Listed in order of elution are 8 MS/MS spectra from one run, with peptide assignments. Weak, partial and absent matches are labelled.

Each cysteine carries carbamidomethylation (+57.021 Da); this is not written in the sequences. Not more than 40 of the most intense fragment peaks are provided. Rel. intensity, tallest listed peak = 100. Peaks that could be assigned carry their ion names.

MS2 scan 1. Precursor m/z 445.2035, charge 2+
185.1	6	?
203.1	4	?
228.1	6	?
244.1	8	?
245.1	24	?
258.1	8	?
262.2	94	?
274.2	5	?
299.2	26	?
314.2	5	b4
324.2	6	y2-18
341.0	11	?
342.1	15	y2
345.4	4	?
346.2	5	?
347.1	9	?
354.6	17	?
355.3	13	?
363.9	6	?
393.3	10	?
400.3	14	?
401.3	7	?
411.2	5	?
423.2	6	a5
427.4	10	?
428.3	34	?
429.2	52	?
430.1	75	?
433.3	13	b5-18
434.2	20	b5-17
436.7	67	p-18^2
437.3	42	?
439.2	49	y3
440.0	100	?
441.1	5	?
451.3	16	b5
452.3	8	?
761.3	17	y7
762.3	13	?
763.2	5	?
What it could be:
1. KGAGHPCY [secure]

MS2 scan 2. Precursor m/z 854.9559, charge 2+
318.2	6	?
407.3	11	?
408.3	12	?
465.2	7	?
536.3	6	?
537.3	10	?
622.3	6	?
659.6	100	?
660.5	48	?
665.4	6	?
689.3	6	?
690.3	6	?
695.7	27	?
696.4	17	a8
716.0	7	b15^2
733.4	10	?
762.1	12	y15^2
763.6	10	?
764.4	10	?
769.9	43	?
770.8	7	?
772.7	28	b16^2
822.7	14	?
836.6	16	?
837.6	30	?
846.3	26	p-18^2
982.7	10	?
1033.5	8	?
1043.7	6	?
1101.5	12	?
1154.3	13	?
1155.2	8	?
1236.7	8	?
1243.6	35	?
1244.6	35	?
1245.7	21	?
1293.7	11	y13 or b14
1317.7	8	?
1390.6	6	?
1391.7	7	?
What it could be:
1. GETKGPGPTVKPSGHLF [uncertain]

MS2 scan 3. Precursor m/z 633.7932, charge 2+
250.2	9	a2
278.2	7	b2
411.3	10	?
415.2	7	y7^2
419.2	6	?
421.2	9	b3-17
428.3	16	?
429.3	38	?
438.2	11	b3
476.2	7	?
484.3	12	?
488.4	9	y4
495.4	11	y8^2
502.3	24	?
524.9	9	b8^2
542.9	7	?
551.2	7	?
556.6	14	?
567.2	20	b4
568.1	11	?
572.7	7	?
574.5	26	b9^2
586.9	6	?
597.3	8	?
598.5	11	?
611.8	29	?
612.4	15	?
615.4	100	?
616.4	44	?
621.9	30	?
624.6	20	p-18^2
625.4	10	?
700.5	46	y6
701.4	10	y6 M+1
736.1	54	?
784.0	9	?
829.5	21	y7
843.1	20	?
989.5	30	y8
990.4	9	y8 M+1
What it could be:
1. NYCEPDLRVT [secure]

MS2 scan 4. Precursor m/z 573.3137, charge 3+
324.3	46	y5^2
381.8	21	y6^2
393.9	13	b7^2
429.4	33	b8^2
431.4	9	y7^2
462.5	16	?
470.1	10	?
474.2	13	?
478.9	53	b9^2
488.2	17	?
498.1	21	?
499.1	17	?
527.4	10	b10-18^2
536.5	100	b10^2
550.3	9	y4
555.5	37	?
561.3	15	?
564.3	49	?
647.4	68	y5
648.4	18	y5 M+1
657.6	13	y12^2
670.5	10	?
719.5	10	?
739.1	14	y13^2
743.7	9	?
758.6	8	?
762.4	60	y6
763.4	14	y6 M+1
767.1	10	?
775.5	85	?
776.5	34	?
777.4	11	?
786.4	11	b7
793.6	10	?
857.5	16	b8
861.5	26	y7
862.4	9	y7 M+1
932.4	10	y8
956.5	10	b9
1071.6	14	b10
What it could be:
1. LKYPANVAVDPVERF [secure]

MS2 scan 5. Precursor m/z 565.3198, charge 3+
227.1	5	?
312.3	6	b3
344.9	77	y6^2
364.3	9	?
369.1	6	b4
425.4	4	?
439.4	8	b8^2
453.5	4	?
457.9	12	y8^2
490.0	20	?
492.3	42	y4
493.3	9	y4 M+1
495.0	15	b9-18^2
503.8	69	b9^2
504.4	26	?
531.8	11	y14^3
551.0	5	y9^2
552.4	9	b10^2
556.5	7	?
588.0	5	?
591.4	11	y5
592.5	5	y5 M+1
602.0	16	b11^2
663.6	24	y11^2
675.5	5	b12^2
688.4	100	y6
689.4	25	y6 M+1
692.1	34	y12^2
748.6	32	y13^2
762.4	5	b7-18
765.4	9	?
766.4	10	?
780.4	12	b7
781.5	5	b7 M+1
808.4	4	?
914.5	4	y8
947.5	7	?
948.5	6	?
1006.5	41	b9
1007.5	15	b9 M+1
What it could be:
1. TPLGPKWPEPVFGRL [secure]

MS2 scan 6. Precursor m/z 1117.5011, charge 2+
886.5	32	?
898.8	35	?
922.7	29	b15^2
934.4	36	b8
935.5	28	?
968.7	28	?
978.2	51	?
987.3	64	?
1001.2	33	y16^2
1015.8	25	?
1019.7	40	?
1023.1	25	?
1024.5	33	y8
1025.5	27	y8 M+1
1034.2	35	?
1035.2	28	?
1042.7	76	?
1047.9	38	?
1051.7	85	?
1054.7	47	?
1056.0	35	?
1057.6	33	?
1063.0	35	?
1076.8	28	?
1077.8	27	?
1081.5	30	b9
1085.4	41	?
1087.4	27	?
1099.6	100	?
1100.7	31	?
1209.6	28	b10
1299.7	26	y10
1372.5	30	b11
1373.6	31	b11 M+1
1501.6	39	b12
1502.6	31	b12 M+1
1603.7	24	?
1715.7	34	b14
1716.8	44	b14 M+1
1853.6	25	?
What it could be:
1. TMEKSDLEM[Oxidation]QYETLQEEL isolated at M+1 [secure]

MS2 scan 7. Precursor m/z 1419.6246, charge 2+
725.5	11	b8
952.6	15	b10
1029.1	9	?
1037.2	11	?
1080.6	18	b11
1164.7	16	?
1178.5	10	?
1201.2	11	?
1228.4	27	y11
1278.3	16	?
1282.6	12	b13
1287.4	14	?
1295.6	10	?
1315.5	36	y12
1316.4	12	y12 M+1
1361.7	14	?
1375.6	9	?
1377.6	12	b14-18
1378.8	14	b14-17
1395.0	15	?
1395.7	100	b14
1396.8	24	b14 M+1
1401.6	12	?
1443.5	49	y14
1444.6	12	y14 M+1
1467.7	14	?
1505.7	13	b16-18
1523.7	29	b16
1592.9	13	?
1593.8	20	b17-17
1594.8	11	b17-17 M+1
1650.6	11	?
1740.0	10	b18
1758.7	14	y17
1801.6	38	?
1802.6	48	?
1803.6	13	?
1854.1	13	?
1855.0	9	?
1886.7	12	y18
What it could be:
1. TGPTSPIANIQSDIGASENSDGDM[Oxidation]VVSC [probable]

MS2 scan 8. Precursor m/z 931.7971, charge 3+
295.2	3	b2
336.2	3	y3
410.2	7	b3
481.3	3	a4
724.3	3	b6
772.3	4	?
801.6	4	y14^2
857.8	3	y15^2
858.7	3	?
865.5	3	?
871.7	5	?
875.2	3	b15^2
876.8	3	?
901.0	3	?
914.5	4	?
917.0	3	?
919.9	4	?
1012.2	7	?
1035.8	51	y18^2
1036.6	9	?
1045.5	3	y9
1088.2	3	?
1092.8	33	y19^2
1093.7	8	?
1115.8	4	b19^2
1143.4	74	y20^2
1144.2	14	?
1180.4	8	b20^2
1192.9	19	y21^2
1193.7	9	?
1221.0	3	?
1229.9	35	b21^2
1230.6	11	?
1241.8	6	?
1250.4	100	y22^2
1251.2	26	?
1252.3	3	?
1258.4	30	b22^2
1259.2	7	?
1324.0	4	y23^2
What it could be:
1. FFN[Deamidated]VTNPEEILRGETPRVEEVGPY [favoured]
2. FFNVTN[Deamidated]PEEILRGETPRVEEVGPY [outside chance]

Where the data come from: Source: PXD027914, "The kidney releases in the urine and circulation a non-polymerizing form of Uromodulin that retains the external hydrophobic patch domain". The sample under study is from Homo sapiens. The sample: method: Orbitrap Fusion Lumos, chymotrypsin digest, CID. Digestion enzyme: chymotrypsin. Fragmentation method: CID. The fragment scans are low resolution (about ±0.5 m/z).